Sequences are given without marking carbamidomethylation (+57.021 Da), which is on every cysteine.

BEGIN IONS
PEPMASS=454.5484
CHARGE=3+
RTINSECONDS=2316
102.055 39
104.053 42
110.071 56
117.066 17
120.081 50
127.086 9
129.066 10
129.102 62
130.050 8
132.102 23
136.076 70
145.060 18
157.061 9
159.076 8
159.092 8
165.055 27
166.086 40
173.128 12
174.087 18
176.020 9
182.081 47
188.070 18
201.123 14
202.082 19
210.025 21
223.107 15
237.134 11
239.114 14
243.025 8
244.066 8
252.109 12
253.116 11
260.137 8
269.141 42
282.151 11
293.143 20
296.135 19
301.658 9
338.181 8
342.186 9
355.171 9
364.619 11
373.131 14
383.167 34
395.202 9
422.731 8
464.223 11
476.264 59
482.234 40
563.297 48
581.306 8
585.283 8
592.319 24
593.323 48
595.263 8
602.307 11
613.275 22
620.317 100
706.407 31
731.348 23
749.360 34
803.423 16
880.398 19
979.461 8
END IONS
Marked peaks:
132.102	y1 +L
476.264	y4 +GRM
563.297	y5 +S
282.151	y5^2+
620.317	y6 +G
749.360	y7 +E
880.398	y8 +M
979.461	y9 +V
145.060	b2 +SG
383.167	b4 +TH
482.234	b5 +V
613.275	b6 +M
602.307	y6-H2O
301.658	y6-H2O^2+
731.348	y7-H2O
464.223	b5-H2O
595.263	b6-H2O
117.066	a2
355.171	a4
585.283	a6
159.076	internal GT
202.082	internal GSG
237.134	internal HV
239.114	internal TH
296.135	internal GTH
338.181	internal THV
395.202	internal GTHV
102.055	immonium E
104.053	immonium M
110.071	immonium H
Matches:
#1 SGTHVMEGSGRML: 99%
PTMs: none
Formula: C54H92N18O19S2
Explained intensity: 50%
Residues whose order the peaks leave open: S1-G2, T3-H4, G10-M12

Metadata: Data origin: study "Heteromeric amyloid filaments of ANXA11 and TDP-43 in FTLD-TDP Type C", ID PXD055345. Organism of origin: Homo sapiens. Sample conditions: material: prefrontal cortex, sarkosyl-insoluble filament extract; clinical group: FTLD-TDP type C; extract: sarkosyl-insoluble, chymotrypsin digest; fraction: 2. Proteins were proteolysed with chymotrypsin. The peptide ions were fragmented by HCD; the mass spectrometer was Q Exactive Plus.